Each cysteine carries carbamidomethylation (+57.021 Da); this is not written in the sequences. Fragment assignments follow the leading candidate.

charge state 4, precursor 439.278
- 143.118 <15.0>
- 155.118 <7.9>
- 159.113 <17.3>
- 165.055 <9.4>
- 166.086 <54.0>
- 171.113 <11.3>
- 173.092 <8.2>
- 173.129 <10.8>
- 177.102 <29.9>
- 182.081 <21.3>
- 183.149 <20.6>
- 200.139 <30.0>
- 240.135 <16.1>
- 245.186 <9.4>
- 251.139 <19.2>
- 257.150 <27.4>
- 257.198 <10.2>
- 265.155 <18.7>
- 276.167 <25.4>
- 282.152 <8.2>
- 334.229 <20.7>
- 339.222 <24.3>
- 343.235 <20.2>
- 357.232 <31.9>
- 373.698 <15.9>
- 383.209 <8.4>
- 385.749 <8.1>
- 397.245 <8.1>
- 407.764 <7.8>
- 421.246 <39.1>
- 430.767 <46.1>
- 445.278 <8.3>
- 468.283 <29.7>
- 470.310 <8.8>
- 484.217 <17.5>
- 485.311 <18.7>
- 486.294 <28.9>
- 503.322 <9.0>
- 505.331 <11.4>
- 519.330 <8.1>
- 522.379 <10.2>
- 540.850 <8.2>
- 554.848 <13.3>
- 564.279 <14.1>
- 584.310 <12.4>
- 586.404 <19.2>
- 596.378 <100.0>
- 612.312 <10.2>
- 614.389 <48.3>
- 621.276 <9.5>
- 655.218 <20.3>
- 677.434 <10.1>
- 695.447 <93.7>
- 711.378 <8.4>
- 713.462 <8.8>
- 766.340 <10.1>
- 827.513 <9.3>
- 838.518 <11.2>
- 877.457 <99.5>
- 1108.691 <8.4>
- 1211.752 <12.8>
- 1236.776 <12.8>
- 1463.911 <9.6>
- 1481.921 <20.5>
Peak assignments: 245.186 y2 +IL; 200.139 b4^2; 470.310 b5 +A; 385.749 b8^2 +TKA; 827.513 b9 +G; 519.330 b11^2 +PI; 1108.691 b12 +A; 554.848 b12^2; 1236.776 b13 +K
Suggested sequence: AAKKATKAGPIAKSSVIL
P(correct): 0.90
Formula: C79H144N22O22
Monoisotopic mass: 1753.0826 Da
Explained intensity: 8%
Bonds covered: 8 of 17
Protein: Probable elongation factor 1-beta/1-delta 2 (eef-1B.2, Q9U2H9)
Residues: 164-181
Measured neutral mass: 1753.083 Da
Stretches of unproven order: A1-K4, T6-A8, P10-I11, S14-V16

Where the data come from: Species of origin: Caenorhabditis elegans. Experimental condition: strain: syp-4::ha(ie29); gfp::cosa-1(meIs8); genotype: HA-tagged SYP-4, GFP-tagged COSA-1; material: meiotic nuclei from germline; time: young adult (48 hours after L1); medium: peptone-enriched nematode growth medium with E. coli OP50; treatment: bait: anti-HA antibody (SYP-4::HA); extract: anti-HA immunoprecipitation, in-gel digestion. Digestion enzyme: chymotrypsin.